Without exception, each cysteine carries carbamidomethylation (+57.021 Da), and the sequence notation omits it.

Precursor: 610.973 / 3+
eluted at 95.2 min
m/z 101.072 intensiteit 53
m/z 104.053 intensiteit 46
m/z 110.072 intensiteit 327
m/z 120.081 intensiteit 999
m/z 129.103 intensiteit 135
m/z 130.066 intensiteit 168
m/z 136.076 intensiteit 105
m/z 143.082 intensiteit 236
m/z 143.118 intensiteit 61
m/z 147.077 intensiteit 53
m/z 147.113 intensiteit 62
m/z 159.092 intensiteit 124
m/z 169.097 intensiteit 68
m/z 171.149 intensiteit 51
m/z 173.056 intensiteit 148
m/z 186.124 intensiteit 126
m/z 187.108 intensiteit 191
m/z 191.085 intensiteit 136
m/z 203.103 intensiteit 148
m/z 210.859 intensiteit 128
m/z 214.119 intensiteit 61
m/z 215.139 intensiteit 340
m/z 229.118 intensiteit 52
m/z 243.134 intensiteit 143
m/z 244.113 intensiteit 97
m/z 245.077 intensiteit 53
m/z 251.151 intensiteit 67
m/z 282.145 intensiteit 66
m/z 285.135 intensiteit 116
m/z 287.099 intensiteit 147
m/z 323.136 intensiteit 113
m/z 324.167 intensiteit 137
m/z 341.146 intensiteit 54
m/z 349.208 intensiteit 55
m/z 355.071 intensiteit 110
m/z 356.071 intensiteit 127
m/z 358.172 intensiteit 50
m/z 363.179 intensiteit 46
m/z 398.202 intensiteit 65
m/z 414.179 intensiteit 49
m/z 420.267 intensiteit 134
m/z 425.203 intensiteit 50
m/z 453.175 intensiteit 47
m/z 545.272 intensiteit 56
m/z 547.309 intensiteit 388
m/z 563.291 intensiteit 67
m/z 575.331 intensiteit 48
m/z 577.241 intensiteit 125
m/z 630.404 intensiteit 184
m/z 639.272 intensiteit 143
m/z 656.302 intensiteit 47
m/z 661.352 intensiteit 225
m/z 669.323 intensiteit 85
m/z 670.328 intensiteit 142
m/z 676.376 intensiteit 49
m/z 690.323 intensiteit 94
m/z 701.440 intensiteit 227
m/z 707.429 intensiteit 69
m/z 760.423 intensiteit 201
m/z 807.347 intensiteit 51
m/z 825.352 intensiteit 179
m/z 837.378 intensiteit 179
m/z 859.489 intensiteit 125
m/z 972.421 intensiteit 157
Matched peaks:
y1	147.113
y3	349.208
y5	547.309
y6	661.352
y7	760.423
y8	859.489
b2	187.108
b3	324.167
b6	639.272
b7	825.352
b8	972.421
y1-H2O	129.103
b2-H2O	169.097
b7-H2O	807.347
int(VN-CO)	186.124
int(TT)	203.103
int(VN)	214.119
int(ED)	245.077
int(HAED)	453.175
H immonium	110.072
F immonium	120.081
W immonium	159.092
Plausible peptides:
#1 SVHAEDWFVVNPTTTK (confident, 99%)
Modified residues: none; Share of listed intensity explained: 48%; Cleavages seen: 10 of 15; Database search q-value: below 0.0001; From protein: Zinc finger protein 512 (ZNF512, Q96ME7); Neutral mass: 1829.897 Da; Specificity: one end was not made by the enzyme

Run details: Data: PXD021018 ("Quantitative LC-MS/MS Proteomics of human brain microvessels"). Taxon: Homo sapiens. Label-free quantitative proteomics of microvessels isolated from human brain samples to measure drug-metabolizing enzymes, transporters and other proteins for use in physiologically based pharmacokinetic models. The samples are individual donor brains. Sample details: material: brain microvessels; extract: tryptic peptides (FASP). The protein sample was treated with trypsin for digestion. The peptide ions were fragmented by HCD; the mass spectrometer was Q Exactive HF.